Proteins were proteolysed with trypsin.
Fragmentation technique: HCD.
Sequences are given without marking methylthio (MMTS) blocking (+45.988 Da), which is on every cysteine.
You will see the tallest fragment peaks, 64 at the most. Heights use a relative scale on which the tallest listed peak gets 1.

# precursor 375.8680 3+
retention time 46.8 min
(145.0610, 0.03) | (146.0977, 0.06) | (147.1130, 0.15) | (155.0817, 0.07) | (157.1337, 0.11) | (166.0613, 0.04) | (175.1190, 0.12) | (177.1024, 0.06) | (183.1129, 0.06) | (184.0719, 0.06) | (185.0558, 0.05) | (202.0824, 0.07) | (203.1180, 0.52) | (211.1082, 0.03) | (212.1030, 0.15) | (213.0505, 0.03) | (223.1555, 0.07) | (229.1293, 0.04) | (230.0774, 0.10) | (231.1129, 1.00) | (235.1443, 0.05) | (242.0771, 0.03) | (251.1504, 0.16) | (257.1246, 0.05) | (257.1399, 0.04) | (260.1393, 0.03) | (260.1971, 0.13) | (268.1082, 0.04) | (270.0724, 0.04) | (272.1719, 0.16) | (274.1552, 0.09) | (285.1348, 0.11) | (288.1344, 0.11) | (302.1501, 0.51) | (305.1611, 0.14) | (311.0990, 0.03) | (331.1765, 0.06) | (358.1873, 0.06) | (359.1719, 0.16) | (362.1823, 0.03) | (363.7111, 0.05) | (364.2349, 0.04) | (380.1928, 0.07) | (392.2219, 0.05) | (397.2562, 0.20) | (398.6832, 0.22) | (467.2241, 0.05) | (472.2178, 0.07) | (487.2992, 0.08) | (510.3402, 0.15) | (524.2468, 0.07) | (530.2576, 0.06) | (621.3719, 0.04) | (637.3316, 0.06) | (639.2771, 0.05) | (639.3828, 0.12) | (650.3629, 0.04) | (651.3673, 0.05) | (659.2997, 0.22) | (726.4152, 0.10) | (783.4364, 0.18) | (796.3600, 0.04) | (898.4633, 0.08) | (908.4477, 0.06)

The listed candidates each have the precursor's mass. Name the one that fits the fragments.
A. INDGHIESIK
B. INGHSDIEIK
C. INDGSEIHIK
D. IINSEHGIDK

Select C (INDGSEIHIK). b and y ions matched in the spectrum: 7 for A, 3 for B, 10 for C and 1 for D.

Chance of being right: 99%
Peak annotations: y1+ = 147.1130 | y2+ = 260.1971 | y3+ = 397.2562 | y4+ = 510.3402 | y5+ = 639.3828 | y6+ = 726.4152 | y6++ = 363.7111 | y7+ = 783.4364 | y7++ = 392.2219 | y8+ = 898.4633 | y5-H2O+ = 621.3719 | b2-NH3+ = 211.1082